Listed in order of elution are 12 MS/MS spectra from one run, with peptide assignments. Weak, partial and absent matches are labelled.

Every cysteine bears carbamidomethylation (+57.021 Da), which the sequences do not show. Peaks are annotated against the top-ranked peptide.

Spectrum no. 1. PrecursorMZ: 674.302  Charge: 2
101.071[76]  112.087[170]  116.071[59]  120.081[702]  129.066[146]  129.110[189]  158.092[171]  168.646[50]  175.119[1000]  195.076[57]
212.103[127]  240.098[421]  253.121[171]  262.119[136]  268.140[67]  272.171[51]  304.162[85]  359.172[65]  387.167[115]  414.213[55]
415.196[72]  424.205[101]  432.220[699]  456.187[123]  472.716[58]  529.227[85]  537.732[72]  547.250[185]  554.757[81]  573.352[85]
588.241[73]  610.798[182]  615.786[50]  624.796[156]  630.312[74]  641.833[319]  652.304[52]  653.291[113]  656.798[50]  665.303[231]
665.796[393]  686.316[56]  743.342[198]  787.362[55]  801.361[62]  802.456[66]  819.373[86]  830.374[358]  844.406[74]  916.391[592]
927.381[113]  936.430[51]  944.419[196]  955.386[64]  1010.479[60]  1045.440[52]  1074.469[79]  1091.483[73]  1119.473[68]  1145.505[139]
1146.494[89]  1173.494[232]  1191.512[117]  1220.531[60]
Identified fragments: [(175.119, "y1+"), (304.162, "y2+"), (432.220, "y3+"), (547.250, "y4+"), (424.205, "y7++"), (554.757, "y9++"), (240.098, "b2+"), (387.167, "b3+"), (588.241, "b5+"), (801.361, "b7+"), (916.391, "b8+"), (1173.494, "b10+"), (158.092, "y1-NH3+"), (414.213, "y3-H2O+"), (415.196, "y3-NH3+"), (686.316, "y5-NH3+"), (743.342, "y6-NH3+"), (830.374, "y7-NH3+"), (944.419, "y8-NH3+"), (472.716, "y8-NH3++"), (1091.483, "y9-NH3+"), (212.103, "a2+"), (359.172, "a3+"), (1145.505, "a10+"), (665.303, "precursor-H2O++"), (665.796, "precursor-NH3++"), (262.119, "internal FN"), (101.071, "imm. Q"), (112.087, "imm. R-NH3"), (120.081, "imm. F")]
Potential peptides:
#1 [-17.0265]-QQFNSGRDQER: 0.99
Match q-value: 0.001 | Protein match: SR-related and CTD-associated factor 4 (SCAF4, O95104)

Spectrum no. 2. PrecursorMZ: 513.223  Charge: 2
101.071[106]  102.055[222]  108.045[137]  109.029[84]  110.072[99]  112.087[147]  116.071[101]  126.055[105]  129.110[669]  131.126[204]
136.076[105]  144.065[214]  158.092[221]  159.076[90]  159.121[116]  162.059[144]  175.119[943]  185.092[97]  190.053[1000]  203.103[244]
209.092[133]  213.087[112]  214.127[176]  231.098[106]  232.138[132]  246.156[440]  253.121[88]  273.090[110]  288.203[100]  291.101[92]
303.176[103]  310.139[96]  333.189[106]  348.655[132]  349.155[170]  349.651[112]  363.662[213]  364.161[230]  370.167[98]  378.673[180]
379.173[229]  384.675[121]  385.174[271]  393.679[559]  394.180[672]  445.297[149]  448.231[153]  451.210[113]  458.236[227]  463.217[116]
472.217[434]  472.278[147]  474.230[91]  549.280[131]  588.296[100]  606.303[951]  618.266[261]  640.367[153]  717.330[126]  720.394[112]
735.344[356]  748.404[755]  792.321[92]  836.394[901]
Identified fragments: [(175.119, "y1+"), (288.203, "y2+"), (448.231, "y3+"), (549.280, "y4+"), (606.303, "y5+"), (735.344, "y6+"), (836.394, "y7+"), (190.053, "b1+"), (291.101, "b2+"), (158.092, "y1-NH3+"), (588.296, "y5-H2O+"), (717.330, "y6-H2O+"), (273.090, "b2-H2O+"), (162.059, "a1+"), (102.055, "imm. E"), (112.087, "imm. R-NH3")]
Potential peptides:
#1 [+42.0106]-M[+15.9949]TEGTCLR: 0.99
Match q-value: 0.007 | Protein match: Lanosterol synthase (LSS, P48449)

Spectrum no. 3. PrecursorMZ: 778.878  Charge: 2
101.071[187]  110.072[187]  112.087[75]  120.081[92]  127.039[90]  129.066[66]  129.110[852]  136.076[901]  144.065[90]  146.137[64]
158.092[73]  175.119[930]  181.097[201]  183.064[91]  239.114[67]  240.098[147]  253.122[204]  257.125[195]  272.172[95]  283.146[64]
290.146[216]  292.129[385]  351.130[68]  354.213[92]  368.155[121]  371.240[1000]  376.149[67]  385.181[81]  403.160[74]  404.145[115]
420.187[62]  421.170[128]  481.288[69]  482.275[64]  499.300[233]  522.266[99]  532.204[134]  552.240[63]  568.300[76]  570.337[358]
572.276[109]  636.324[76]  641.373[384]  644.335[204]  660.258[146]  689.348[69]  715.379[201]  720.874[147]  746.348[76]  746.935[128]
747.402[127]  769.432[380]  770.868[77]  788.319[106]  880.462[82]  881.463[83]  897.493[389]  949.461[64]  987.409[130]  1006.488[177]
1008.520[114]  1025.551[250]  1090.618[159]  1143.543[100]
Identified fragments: [(175.119, "y1+"), (499.300, "y4+"), (570.337, "y5+"), (641.373, "y6+"), (769.432, "y7+"), (897.493, "y9+"), (660.258, "b5+"), (788.319, "b7+"), (987.409, "b9+"), (158.092, "y1-NH3+"), (482.275, "y4-NH3+"), (880.462, "y9-NH3+"), (101.071, "imm. Q"), (112.087, "imm. R-NH3"), (129.110, "imm. R"), (881.463, "y9-NH3+ iso1")]
Potential peptides:
#1 ECQELGAQAAPARR: 0.90
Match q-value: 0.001 | Protein match: RIMS-binding protein 3A (RIMBP3, Q9UFD9)

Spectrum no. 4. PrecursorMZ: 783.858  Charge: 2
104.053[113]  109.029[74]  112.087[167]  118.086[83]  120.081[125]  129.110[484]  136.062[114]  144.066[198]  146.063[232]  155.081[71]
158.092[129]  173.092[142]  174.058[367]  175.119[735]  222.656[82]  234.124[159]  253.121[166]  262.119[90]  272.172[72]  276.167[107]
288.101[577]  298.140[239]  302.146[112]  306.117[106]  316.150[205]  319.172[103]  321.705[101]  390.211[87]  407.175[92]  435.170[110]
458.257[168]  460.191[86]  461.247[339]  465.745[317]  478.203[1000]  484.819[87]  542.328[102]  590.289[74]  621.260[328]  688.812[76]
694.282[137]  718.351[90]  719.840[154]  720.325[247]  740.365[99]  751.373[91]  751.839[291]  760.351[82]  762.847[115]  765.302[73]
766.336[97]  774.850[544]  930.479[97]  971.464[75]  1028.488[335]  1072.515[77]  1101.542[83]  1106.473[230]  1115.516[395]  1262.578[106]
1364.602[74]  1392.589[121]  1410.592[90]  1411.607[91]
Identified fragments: [(175.119, "y1+"), (319.172, "y3+"), (390.211, "y4+"), (461.247, "y5+"), (590.289, "y6+"), (718.351, "y7+"), (174.058, "b1+"), (288.101, "b2+"), (435.170, "b3+"), (1106.473, "b10+"), (1392.589, "b14+"), (158.092, "y1-NH3+"), (302.146, "y3-NH3+"), (971.464, "y10-NH3+"), (1028.488, "y11-NH3+"), (1115.516, "y12-NH3+"), (1262.578, "y13-NH3+"), (146.063, "a1+"), (407.175, "a3+"), (1364.602, "a14+"), (774.850, "precursor-H2O++"), (234.124, "internal NF-CO"), (262.119, "internal NF"), (104.053, "imm. M"), (112.087, "imm. R-NH3"), (120.081, "imm. F")]
Potential peptides:
#1 [+42.0106]-MNFSGGGRQEAAGSR: 0.99
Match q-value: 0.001 | Protein match: tRNA 2'-phosphotransferase 1 (TRPT1, Q86TN4)

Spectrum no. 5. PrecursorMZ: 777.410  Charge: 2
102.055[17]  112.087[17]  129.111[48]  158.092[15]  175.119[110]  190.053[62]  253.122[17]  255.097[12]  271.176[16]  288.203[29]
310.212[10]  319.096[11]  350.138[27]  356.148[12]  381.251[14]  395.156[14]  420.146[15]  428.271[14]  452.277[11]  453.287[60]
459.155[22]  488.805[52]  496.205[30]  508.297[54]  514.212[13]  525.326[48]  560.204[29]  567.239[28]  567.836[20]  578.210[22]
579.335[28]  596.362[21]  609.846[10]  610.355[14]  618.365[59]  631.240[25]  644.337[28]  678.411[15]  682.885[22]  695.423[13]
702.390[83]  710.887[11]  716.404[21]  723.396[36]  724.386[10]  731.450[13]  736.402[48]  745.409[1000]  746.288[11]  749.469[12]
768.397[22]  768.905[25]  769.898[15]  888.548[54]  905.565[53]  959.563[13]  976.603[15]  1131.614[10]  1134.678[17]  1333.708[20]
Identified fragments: [(175.119, "y1+"), (428.271, "y3+"), (525.326, "y4+"), (596.362, "y5+"), (695.423, "y6+"), (905.565, "y8+"), (453.287, "y8++"), (976.603, "y9+"), (488.805, "y9++"), (1134.678, "y11+"), (567.836, "y11++"), (618.365, "y12++"), (682.885, "y13++"), (190.053, "b1+"), (319.096, "b2+"), (420.146, "b3+"), (578.210, "b5+"), (158.092, "y1-NH3+"), (508.297, "y4-NH3+"), (579.335, "y5-NH3+"), (678.411, "y6-NH3+"), (888.548, "y8-NH3+"), (609.846, "y12-NH3++"), (255.097, "b2-CH4SO+"), (459.155, "b4-H2O+"), (514.212, "b5-CH4SO+"), (560.204, "b5-H2O+"), (631.240, "b6-H2O+"), (745.409, "precursor-CH4SO++"), (768.397, "precursor-H2O++"), (310.212, "internal PLV"), (381.251, "internal APLV"), (102.055, "imm. E"), (112.087, "imm. R-NH3"), (768.905, "precursor-H2O++ iso1")]
Potential peptides:
#1 [+42.0106]-M[+15.9949]ETGTAPLVAPPRR: 0.99
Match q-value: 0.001 | Protein match: TBC1 domain family member 10B (TBC1D10B, Q4KMP7)

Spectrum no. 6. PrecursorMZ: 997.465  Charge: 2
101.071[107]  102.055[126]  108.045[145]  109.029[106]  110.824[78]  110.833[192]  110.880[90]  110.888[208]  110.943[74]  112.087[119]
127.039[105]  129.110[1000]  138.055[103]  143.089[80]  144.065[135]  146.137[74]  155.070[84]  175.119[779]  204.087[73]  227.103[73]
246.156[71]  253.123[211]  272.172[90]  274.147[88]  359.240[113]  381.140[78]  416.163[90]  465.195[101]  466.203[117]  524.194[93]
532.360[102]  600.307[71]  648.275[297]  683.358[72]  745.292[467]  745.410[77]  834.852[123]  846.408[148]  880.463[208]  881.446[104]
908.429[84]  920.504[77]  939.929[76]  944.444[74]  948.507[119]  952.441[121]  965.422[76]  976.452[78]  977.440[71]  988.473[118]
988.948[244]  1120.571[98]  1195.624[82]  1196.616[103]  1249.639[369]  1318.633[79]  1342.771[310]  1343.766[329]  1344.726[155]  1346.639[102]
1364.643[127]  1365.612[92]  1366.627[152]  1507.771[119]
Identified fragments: -
Potential peptides: unassigned

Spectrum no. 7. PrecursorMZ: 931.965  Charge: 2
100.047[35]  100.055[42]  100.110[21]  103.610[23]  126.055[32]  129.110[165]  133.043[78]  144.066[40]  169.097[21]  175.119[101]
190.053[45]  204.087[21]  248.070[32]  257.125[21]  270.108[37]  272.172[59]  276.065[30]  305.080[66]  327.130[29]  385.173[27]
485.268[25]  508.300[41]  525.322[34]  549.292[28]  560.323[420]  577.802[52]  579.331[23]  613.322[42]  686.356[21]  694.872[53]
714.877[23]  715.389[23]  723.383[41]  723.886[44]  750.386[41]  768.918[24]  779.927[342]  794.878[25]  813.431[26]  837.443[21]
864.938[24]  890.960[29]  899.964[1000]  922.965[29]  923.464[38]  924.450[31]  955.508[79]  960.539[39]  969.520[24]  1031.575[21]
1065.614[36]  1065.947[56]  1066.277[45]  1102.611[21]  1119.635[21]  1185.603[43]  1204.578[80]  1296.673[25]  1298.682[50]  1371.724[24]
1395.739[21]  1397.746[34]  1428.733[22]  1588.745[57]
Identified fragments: [(175.119, "y1+"), (272.172, "y2+"), (525.322, "y4+"), (1119.635, "y12+"), (560.323, "y12++"), (694.872, "y15++"), (723.383, "y16++"), (779.927, "y17++"), (837.443, "y18++"), (190.053, "b1+"), (305.080, "b2+"), (508.300, "y4-NH3+"), (579.331, "y5-NH3+"), (960.539, "y10-NH3+"), (1031.575, "y11-NH3+"), (1102.611, "y12-NH3+"), (686.356, "y15-NH3++"), (1428.733, "y16-NH3+"), (714.877, "y16-NH3++"), (899.964, "precursor-CH4SO++"), (922.965, "precursor-H2O++"), (257.125, "internal AAGG"), (270.108, "internal PGD"), (327.130, "internal GPGD"), (723.886, "y16++ iso1"), (923.464, "precursor-H2O++ iso1")]
Potential peptides:
#1 [+42.0106]-M[+15.9949]DLGPGDAAGGGPLAPRPR: 0.90
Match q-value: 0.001 | Protein match: Ubiquitin carboxyl-terminal hydrolase 43 (USP43, Q70EL4)

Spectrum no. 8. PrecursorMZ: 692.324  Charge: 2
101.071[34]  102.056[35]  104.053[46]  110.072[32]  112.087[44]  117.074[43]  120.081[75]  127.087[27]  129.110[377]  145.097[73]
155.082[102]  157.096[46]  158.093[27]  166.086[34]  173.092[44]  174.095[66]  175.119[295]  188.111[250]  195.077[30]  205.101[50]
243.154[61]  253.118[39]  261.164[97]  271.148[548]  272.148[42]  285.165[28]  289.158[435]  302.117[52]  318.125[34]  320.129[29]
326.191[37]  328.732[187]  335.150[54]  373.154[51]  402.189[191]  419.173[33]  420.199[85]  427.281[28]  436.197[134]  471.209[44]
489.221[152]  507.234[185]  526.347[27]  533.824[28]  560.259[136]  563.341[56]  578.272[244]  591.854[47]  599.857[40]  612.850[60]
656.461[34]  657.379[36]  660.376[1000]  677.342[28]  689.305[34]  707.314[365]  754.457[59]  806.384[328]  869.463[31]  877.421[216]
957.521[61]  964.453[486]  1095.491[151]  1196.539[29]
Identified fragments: [(289.158, "y2+"), (436.197, "y3+"), (507.234, "y4+"), (578.272, "y5+"), (806.384, "b8+"), (877.421, "b9+"), (1095.491, "b11+"), (419.173, "y3-NH3+"), (489.221, "y4-H2O+"), (302.117, "internal MTS-H2O"), (320.129, "internal MTS"), (104.053, "imm. M"), (112.087, "imm. R-NH3")]
Potential peptides:
#1 TGAMTSRTAAM[+15.9949]RN: 0.85
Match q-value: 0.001 | Protein match: Isoform 7 of Polyglutamine-binding protein 1 (PQBP1, O60828-7)

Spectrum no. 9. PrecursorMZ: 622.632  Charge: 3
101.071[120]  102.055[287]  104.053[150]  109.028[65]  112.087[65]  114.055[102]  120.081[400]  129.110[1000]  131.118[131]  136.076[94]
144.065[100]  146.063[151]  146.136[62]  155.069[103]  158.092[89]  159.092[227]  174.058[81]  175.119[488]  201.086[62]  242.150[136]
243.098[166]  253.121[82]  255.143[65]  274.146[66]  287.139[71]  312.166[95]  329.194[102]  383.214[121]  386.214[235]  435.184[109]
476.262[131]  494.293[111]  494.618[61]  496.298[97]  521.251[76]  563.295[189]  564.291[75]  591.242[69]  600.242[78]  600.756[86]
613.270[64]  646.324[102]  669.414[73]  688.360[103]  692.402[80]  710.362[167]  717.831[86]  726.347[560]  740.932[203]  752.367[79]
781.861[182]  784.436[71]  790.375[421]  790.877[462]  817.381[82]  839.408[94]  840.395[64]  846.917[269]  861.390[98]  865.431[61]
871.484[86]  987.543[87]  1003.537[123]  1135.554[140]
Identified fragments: [(175.119, "y1+"), (329.194, "y3+"), (476.262, "y4+"), (563.295, "y5+"), (710.362, "y6+"), (839.408, "y7+"), (1135.554, "y10+"), (726.347, "y12++"), (790.375, "y13++"), (846.917, "y14++"), (174.058, "b1+"), (287.139, "b2+"), (158.092, "y1-NH3+"), (255.143, "y2-NH3+"), (312.166, "y3-NH3+"), (717.831, "y12-NH3++"), (781.861, "y13-NH3++"), (146.063, "a1+"), (242.150, "internal LQ"), (101.071, "imm. Q"), (102.055, "imm. E"), (104.053, "imm. M"), (112.087, "imm. R-NH3"), (120.081, "imm. F"), (790.877, "y13++ iso1")]
Potential peptides:
#1 [+42.0106]-MLQCRPAQEFSFGPR: 0.99
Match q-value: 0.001 | Protein match: Archaemetzincin-1 (AMZ1, Q400G9)

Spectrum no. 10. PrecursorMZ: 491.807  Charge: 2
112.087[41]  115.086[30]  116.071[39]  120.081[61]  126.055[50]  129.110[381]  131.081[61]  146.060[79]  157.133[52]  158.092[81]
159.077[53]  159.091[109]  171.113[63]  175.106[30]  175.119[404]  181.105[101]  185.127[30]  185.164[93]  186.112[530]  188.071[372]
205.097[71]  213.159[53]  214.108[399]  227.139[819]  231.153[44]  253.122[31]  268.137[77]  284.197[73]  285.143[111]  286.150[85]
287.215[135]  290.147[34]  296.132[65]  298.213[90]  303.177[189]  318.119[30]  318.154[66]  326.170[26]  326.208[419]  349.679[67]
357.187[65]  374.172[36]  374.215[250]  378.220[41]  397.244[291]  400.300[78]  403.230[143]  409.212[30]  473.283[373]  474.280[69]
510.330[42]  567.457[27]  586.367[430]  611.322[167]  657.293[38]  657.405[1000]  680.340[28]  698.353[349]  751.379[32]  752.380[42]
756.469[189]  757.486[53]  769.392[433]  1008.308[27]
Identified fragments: [(175.119, "y1+"), (303.177, "y3+"), (374.215, "y4+"), (473.283, "y5+"), (586.367, "y6+"), (657.405, "y7+"), (756.469, "y8+"), (227.139, "b2+"), (326.208, "b3+"), (397.244, "b4+"), (510.330, "b5+"), (158.092, "y1-NH3+"), (286.150, "y3-NH3+"), (357.187, "y4-NH3+"), (298.213, "a3+"), (157.133, "internal AL-CO"), (171.113, "internal VA"), (185.127, "internal AL"), (185.164, "internal LV-CO"), (213.159, "internal LV"), (284.197, "internal LVA"), (112.087, "imm. R-NH3")]
Potential peptides:
#1 [+42.0106]-ALVALVAGAR: 0.99
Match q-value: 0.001 | Protein match: RCC1-like G exchanging factor-like protein (RCC1L, Q96I51)

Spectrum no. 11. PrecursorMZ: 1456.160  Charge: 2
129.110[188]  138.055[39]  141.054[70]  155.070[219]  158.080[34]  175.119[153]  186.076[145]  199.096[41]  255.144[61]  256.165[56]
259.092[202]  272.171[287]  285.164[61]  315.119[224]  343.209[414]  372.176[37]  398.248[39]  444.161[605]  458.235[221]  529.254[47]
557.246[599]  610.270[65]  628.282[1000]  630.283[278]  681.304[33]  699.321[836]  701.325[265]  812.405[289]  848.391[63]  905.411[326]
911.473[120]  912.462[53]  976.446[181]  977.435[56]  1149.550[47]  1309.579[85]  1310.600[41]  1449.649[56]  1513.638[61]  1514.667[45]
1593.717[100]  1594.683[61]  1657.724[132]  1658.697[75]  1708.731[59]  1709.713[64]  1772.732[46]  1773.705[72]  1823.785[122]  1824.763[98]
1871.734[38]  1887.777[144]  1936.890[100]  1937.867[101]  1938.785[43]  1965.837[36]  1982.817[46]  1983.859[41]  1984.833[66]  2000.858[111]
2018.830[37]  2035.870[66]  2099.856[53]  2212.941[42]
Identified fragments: [(175.119, "y1+"), (272.171, "y2+"), (343.209, "y3+"), (458.235, "y4+"), (630.283, "y6+"), (259.092, "b2+"), (255.144, "y2-NH3+")]
Potential peptides:
#1 [+42.0106]-TDNELSALVVDNGSGM[+15.9949]CKAGFGGDDAPR: 0.90
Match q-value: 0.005 | Protein match: Beta-actin-like protein 2 (ACTBL2, Q562R1)

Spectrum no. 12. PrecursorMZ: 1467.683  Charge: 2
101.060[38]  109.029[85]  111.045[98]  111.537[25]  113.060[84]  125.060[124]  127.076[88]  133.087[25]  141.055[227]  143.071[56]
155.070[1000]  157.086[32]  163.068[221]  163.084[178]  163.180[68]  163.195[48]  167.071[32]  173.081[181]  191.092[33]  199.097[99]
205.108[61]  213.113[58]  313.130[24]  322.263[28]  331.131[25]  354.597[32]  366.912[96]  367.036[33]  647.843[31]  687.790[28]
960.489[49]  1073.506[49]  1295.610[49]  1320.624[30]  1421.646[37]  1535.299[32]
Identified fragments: -
Potential peptides: no reliable match

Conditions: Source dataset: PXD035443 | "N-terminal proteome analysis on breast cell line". The sample was obtained from Homo sapiens. N-terminal peptide enrichment from protein extracts, high-pH reversed-phase subfractionation of enriched peptides, LC-MS/MS on a Q Exactive. Sample conditions: material: cells; extract: N-terminal peptide enrichment; fraction: high-pH reversed-phase fraction 04. Digestion enzyme: trypsin. Fragmentation: HCD; instrument: Q Exactive.